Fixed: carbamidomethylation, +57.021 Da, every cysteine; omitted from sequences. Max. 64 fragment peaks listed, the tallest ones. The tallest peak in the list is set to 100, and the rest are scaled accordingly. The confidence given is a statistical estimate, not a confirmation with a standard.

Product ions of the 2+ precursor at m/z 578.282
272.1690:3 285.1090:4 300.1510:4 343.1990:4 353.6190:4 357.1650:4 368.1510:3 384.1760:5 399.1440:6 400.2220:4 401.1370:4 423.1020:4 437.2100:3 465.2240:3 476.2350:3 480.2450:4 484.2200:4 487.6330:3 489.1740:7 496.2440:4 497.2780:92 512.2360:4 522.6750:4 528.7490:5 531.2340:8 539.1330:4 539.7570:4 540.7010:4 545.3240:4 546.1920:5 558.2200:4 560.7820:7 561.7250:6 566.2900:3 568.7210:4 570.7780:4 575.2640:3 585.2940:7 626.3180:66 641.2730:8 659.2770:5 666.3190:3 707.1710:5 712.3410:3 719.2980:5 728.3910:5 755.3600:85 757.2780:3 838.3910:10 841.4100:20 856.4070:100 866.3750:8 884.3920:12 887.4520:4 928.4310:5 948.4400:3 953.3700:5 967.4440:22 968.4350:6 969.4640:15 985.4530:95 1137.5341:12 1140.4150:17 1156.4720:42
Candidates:
#1 GIETEEPGAPR (almost certain)
Modifications: none | Intensity explained: 65% | Bond coverage: 7 of 10
Peak identities:
272.1690	y2
300.1510	b3
400.2220	y4
480.2450	y5-NH3
484.2200	y9-H2O²⁺
489.1740	internal ETEE
497.2780	y5
512.2360	b5-H2O
626.3180	y6
641.2730	b6-H2O
659.2770	b6
755.3600	y7
838.3910	y8-H2O
856.4070	y8
866.3750	b9-H2O
884.3920	b9
967.4440	y9-H2O
985.4530	y9

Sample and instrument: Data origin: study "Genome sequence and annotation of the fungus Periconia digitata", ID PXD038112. The specimen is from Periconia digitata. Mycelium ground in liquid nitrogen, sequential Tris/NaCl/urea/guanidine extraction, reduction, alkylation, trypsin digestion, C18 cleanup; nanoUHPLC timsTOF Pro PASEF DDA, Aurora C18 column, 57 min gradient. Conditions of this sample: strain: Y3 (CNCM I-4278); material: mycelium. Peptides were produced with trypsin as the protease. Mass spectrometer: timsTOF Pro.